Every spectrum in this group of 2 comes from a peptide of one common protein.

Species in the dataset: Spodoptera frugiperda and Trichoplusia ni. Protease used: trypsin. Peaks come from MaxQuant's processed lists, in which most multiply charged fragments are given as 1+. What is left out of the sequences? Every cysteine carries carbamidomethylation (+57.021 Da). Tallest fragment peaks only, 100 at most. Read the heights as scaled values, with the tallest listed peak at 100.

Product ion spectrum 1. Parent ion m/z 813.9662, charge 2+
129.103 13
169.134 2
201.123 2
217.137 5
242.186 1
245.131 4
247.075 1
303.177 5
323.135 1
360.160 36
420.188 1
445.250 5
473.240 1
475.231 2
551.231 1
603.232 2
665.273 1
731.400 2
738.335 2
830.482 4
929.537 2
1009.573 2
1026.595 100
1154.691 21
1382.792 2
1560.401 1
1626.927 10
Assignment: LMDIKPVVSVLEQR
Probability: 0.99
Annotation: y9 1026.595, b3 360.160, y10 1154.691, parent 1626.927, a4 445.250, y2 303.177, a2 217.137, y7 830.482, b2 245.131, y12 1382.792, y9-NH3 1009.573, y8 929.537, y6 731.400, internal MD 247.075, internal IK 242.186, b4 473.240

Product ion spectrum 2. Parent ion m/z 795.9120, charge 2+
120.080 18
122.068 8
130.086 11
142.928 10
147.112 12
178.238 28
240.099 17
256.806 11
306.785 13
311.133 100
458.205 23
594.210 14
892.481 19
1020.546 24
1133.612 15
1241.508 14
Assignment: [Gln->pyro-Glu]-QQAFLQEIEQFVK
Probability: 0.99
Annotation: b3 311.133, y8 1020.546, b4 458.205, y7 892.481, imm(F) 120.080, b2 240.099, y9 1133.612, y1 147.112, y1-NH3 130.086

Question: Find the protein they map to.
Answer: Uncharacterized protein LOC113501666 (LOC113501666, A0A7E5WDB2, Trichoplusia ni).

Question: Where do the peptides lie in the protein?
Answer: LMDIKPVVSVLEQR (62-75), QQAFLQEIEQFVK (375-387).

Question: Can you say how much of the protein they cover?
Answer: The protein has 395 residues and they cover 27 of them (7%).